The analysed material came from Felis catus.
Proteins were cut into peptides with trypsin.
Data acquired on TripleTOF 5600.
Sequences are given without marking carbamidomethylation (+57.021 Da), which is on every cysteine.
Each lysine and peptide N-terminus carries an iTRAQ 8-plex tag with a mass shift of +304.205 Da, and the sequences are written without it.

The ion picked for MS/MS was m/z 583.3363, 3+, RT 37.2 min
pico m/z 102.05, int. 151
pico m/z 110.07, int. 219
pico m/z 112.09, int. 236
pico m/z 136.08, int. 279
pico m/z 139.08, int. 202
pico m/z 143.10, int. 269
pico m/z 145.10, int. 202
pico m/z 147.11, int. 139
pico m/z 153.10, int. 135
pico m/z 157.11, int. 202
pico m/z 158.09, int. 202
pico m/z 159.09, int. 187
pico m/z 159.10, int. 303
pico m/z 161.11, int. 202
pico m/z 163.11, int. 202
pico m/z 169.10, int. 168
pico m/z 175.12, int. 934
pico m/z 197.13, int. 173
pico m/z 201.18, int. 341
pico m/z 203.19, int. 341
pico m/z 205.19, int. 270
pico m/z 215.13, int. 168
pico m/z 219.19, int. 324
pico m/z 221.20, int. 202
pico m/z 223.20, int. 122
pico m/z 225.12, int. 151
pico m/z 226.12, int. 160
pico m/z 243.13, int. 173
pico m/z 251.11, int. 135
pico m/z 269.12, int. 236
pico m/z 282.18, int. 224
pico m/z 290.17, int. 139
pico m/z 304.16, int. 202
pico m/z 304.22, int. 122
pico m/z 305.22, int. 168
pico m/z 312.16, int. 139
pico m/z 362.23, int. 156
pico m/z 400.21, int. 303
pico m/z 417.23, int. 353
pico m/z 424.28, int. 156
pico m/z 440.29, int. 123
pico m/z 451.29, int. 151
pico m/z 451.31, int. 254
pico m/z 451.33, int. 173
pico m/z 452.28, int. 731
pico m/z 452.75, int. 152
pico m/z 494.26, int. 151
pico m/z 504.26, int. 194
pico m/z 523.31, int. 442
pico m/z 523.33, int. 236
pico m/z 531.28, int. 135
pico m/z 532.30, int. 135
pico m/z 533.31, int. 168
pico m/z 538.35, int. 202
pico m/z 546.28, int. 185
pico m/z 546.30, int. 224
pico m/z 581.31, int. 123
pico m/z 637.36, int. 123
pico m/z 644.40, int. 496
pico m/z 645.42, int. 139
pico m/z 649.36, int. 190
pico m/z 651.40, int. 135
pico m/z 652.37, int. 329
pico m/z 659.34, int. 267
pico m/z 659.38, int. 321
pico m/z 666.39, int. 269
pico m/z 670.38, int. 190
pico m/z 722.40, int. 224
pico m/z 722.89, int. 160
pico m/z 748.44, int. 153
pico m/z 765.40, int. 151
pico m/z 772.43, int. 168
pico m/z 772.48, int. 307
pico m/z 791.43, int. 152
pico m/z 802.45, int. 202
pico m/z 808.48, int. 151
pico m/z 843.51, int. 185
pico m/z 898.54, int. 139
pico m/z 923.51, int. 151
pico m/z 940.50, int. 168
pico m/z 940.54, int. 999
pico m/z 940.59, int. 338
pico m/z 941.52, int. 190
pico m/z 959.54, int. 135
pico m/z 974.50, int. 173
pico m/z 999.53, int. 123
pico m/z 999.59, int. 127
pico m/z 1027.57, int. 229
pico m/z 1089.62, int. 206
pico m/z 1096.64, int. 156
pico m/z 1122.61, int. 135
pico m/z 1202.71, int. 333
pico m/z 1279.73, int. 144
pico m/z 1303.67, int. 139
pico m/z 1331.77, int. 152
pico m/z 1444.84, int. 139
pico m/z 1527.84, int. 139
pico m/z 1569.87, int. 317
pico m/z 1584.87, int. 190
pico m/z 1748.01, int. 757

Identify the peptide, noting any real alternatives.
FAERPALLELER - 99%

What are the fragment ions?
175.12: y1
304.16: y2
546.28: y4
659.38: y5
940.54: y8
1096.64: y9
452.28: b1
652.37: b3
808.48: b4
1089.62: b7
1202.71: b8
1331.77: b9
666.39: b9^2+
1444.84: b10
400.21: y3-NH3
923.51: y8-NH3
791.43: b4-NH3
959.54: b6-NH3
424.28: a1
282.18: PAL internal
102.05: imm. E
112.09: imm. R-NH3